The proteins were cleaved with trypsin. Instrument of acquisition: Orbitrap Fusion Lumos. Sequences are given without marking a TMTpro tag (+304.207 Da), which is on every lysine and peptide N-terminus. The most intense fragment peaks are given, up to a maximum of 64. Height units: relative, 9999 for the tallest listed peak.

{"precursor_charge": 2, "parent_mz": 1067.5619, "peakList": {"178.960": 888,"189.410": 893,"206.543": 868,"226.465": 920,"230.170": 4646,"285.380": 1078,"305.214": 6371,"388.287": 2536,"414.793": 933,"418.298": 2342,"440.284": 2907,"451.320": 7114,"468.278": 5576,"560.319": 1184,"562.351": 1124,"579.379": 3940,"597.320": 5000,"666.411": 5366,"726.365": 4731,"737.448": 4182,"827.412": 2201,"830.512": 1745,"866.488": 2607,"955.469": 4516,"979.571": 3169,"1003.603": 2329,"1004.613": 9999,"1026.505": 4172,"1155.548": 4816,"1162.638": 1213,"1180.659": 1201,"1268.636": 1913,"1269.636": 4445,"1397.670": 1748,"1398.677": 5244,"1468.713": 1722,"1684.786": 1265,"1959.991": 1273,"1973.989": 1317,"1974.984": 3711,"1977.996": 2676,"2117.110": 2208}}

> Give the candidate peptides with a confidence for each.
YEETQAELEASQK
How sure: confident, 99%

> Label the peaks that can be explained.
451.32 -> y1; 579.38 -> y2; 666.41 -> y3; 737.45 -> y4; 866.49 -> y5; 979.57 -> y6; 468.28 -> b1; 597.32 -> b2; 726.37 -> b3; 827.41 -> b4; 955.47 -> b5; 1026.51 -> b6; 1155.55 -> b7; 1268.64 -> b8; 1397.67 -> b9; 1468.71 -> b10; 562.35 -> y2-NH3; 1162.64 -> y8-NH3; 440.28 -> a1; 305.21 -> cleaved tag